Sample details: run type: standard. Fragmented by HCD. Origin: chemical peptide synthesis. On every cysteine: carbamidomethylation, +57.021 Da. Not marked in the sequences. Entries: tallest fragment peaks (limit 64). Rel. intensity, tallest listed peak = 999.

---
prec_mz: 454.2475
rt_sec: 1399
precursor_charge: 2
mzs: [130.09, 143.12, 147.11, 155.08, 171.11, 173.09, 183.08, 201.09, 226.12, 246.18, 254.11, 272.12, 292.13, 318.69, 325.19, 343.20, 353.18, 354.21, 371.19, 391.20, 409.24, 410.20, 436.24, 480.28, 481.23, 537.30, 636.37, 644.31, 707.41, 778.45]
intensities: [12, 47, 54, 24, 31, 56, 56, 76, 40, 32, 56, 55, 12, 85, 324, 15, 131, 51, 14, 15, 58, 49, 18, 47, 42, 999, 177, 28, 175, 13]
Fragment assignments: 130.09 (y(1)-NH3), 143.12 (int AV-CO), 147.11 (y(1)), 171.11 (int AV), 173.09 (a(2)), 183.08 (b(2)-H2O), 201.09 (b(2)), 246.18 (y(2)), 254.11 (b(3)-H2O), 272.12 (b(3)), 292.13 (int GAY), 318.69 (y(6)(2+)), 343.20 (a(4)), 353.18 (b(4)-H2O), 354.21 (y(7)(2+)), 371.19 (b(4)), 391.20 (int VGAY), 409.24 (y(3)), 410.20 (b(5)-H2O), 480.28 (y(4)), 537.30 (y(5)), 636.37 (y(6)), 644.31 (b(7)-H2O), 707.41 (y(7)), 778.45 (y(8))
Plausible peptides:
- EAAVGAYVK	0.99
Modified residues: none
Calculated monoisotopic mass: 906.4811 Da
Error: -0.7 ppm
Cleavages seen: 8 of 8
Order not shown by the fragments: none